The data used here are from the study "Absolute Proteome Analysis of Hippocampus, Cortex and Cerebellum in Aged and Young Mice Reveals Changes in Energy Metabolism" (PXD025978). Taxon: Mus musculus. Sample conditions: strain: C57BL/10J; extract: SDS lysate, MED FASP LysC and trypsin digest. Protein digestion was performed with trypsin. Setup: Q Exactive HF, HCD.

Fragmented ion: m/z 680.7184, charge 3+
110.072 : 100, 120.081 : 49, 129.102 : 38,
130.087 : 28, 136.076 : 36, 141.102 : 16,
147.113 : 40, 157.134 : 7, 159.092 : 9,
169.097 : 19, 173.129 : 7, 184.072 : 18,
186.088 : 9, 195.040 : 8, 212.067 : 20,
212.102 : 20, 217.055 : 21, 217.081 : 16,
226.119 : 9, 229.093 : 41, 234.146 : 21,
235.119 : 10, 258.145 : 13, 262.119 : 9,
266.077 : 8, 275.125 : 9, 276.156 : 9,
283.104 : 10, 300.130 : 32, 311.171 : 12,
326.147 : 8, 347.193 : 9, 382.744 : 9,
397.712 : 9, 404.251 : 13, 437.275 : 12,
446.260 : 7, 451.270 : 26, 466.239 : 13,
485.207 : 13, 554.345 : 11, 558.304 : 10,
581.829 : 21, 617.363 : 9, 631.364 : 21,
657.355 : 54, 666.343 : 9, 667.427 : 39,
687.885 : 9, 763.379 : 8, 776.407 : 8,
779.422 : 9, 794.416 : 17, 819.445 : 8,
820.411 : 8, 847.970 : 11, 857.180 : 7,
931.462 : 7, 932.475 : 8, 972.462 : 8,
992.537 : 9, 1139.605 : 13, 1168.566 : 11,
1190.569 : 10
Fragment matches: 147.113: y1+ +K, 234.146: y2+ +S, 404.251: y4+ +GL, 666.343: y6+ +FD, 779.422: y7+ +L, 992.537: y9+ +NV, 1139.605: y10+ +F, 554.345: b6+, 667.427: b7+ +L, 382.744: b8++ +P, 451.270: b9++ +H, 581.829: b11++ +FN, 631.364: b12++ +V, 129.102: y1-H2O+, 130.087: y1-NH3+, 258.145: GLS internal, 110.072: immonium H, 120.081: immonium F
Shortlist:
1. VARGAVLPHFNVLFDGLSK, probability 0.99
Formula: C95H150N26O24
Precursor mass error: +0.9 ppm
Bonds covered: 11 of 18
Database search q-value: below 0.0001
From protein: Protein VAC14 homolog (Vac14, Q80WQ2)
Residues: 123-141
Protein's organism: Mus musculus